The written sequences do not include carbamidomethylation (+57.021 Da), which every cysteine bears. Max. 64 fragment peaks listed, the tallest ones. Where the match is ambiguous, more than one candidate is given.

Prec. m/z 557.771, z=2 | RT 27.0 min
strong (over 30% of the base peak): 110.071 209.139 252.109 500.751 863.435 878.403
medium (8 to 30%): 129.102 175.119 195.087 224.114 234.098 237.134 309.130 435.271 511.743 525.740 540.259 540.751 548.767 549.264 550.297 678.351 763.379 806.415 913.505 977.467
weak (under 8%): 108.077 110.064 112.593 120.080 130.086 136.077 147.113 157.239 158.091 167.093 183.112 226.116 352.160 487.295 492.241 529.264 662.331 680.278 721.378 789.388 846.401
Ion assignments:
m/z 175.119: y1 +R
m/z 435.271: y3 +LF
m/z 550.297: y4 +D
m/z 678.351: y5 +Q
m/z 806.415: y6 +Q
m/z 863.435: y7 +G
m/z 500.751: y8(2+) +H
m/z 529.264: y9(2+) +G
m/z 252.109: b3 +GGH
m/z 309.130: b4 +G
m/z 680.278: b7 +QQD
m/z 158.091: y1-NH3
m/z 789.388: y6-NH3
m/z 846.401: y7-NH3
m/z 492.241: y8-NH3(2+)
m/z 234.098: b3-H2O
m/z 224.114: a3
m/z 548.767: parent-H2O(2+)
m/z 549.264: parent-NH3(2+)
m/z 167.093: int(GH-CO)
m/z 195.087: int(GH)
m/z 110.071: imm H
m/z 120.080: imm F
Possible identities:
1. GGHGQQDLFR, 0.99
Modified residues: none; Elemental formula: C47H71N17O15; Theoretical neutral mass: 1113.5316 Da; Intensity explained: 63%; Backbone bonds with an ion: 8 of 9; Organism: Homo sapiens; Measured neutral mass: 1113.527 Da; Order not fixed by the main ion series: L8-F9

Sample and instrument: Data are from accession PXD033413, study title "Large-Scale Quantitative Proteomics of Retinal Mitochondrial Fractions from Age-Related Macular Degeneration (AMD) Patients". The sample was sourced from Homo sapiens. Experimental condition: material: retinal pigment epithelium, organelle-enriched fraction; clinical group: early AMD (Minnesota Grading System stage 2). Protein digestion was performed with trypsin. The data come from Orbitrap Fusion Lumos.